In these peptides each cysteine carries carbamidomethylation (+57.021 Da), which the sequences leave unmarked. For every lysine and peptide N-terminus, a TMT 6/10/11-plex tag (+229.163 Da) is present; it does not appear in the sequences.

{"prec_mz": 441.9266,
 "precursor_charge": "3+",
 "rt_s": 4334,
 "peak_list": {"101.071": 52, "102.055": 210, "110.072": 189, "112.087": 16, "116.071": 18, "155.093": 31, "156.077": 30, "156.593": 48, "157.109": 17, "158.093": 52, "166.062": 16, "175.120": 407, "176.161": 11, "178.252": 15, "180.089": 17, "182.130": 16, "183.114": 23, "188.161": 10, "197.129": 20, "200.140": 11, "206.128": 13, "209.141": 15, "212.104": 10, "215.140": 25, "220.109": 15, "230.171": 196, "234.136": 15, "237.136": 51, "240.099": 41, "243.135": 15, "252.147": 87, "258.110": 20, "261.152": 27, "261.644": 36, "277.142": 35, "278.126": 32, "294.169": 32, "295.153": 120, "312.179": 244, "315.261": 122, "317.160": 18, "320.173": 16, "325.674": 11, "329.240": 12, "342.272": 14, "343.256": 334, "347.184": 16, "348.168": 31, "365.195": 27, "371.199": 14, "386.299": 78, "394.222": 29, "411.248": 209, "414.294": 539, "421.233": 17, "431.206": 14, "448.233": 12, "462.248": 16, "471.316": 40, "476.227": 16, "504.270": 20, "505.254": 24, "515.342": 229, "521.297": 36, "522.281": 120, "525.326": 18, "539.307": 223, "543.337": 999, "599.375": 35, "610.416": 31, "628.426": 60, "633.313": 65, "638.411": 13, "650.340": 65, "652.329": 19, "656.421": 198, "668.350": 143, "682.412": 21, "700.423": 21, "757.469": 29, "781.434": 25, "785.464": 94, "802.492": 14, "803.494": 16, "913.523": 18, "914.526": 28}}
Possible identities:
- LAELEQVHR (firm, 99%)
Elemental formula: C55[13C]4H99N16[15N]O17
Bonds covered: 8 of 8
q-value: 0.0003
From protein: Farnesyl diphosphate synthase (Dhaf_3491, B8FQ48)
Residues: 166-174
Taxon: Desulfitobacterium hafniense
Measured neutral mass: 1322.758 Da
Assignments: 101.071 = imm. Q, 102.055 = imm. E, 110.072 = imm. H, 112.087 = imm. R-NH3, 156.593 = y(2) 2+, 157.109 = y(1)-H2O, 158.093 = y(1)-NH3, 175.120 = y(1), 206.128 = y(3) 2+, 209.141 = internal VH-CO, 215.140 = internal EL-CO, 230.171 = intact tag, 237.136 = internal VH, 240.099 = internal EQ-H2O, 243.135 = internal EL, 258.110 = internal EQ, 261.152 = y(6) 3+, 261.644 = y(4)-NH3 2+, 294.169 = y(2)-H2O, 295.153 = y(2)-NH3, 312.179 = y(2), 315.261 = a(1), 325.674 = y(5)-H2O 2+, 343.256 = b(1), 365.195 = internal QVH, 386.299 = a(2), 394.222 = y(3)-NH3, 411.248 = y(3), 414.294 = b(2), 515.342 = a(3), 521.297 = y(4)-H2O, 522.281 = y(4)-NH3, 525.326 = b(3)-H2O, 539.307 = y(4), 543.337 = b(3), 628.426 = a(4), 638.411 = b(4)-H2O, 650.340 = y(5)-H2O, 656.421 = b(4), 668.350 = y(5), 757.469 = a(5), 781.434 = y(6), 785.464 = b(5), 913.523 = b(6)

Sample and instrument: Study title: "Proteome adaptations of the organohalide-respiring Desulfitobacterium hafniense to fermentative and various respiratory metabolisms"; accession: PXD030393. The material is from Desulfitobacterium hafniense DCB-2. The sample: strain: DCB-2; material: cells; extract: OFF-Gel peptide fraction; fraction: 05. Protease: trypsin. The peptide ions were fragmented by HCD; the mass spectrometer was Orbitrap Fusion Lumos.